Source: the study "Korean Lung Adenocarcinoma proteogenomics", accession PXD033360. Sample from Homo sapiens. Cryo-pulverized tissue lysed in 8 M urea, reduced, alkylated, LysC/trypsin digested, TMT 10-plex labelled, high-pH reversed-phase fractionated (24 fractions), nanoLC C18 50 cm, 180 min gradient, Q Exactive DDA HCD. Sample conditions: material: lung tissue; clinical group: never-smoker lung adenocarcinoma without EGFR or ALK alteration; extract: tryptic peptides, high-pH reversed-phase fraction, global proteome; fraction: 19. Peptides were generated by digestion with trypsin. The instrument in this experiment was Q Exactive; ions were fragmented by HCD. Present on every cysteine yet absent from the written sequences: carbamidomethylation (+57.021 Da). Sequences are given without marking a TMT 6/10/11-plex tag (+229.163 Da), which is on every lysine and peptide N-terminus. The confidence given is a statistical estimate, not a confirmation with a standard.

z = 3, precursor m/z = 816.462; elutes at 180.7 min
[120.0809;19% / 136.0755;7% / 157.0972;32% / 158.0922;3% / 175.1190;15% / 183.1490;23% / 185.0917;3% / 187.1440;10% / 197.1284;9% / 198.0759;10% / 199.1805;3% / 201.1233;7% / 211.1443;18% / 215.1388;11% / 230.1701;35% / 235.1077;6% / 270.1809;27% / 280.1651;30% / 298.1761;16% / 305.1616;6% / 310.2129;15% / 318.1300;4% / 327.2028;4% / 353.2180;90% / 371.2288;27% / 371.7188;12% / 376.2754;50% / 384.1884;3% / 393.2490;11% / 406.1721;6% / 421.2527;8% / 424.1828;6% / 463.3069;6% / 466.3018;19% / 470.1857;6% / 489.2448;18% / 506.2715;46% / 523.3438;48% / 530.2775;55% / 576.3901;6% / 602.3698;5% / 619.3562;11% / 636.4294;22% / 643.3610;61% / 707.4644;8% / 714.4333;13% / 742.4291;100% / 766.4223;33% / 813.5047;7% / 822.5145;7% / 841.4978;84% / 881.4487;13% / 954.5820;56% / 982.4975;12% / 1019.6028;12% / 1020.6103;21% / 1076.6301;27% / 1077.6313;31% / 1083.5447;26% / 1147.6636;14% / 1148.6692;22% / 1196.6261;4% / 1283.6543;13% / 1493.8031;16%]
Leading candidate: GQDLVVLPLSITTDFIPSFR
Probability: 99%
Formula: C111[13C]4H184N25[15N]O32
Intensity explained: 61%
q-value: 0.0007
Taxon: Homo sapiens
Neutral mass: 2446.364 Da
Cleavage: one end was not made by the enzyme
Order not fixed by the main ion series: G1-D3, P8-L9, P17-F19
Matched peaks:
m/z 120.0809: imm(F)
m/z 157.0972: internal PS-CO
m/z 158.0922: y(1)-NH3
m/z 175.1190: y(1)
m/z 183.1490: internal LP-CO
m/z 185.0917: internal PS
m/z 187.1440: internal IT-CO
m/z 197.1284: internal IT-H2O
m/z 201.1233: internal LS
m/z 211.1443: internal LP
m/z 215.1388: internal IT
m/z 230.1701: cleaved tag
m/z 235.1077: internal SF
m/z 280.1651: internal PLS-H2O
m/z 298.1761: internal PLS
m/z 305.1616: y(2)-NH3
m/z 310.2129: internal VLP
m/z 318.1300: internal TTD
m/z 489.2448: y(4)-NH3
m/z 506.2715: y(4)
m/z 530.2775: b(3)
m/z 619.3562: y(5)
m/z 643.3610: b(4)
m/z 714.4333: a(5)
m/z 742.4291: b(5)
m/z 766.4223: y(6)
m/z 813.5047: a(6)
m/z 841.4978: b(6)
m/z 881.4487: y(7)
m/z 954.5820: b(7)
m/z 982.4975: y(8)
m/z 1083.5447: y(9)
m/z 1196.6261: y(10)
m/z 1283.6543: y(11)
m/z 1493.8031: y(13)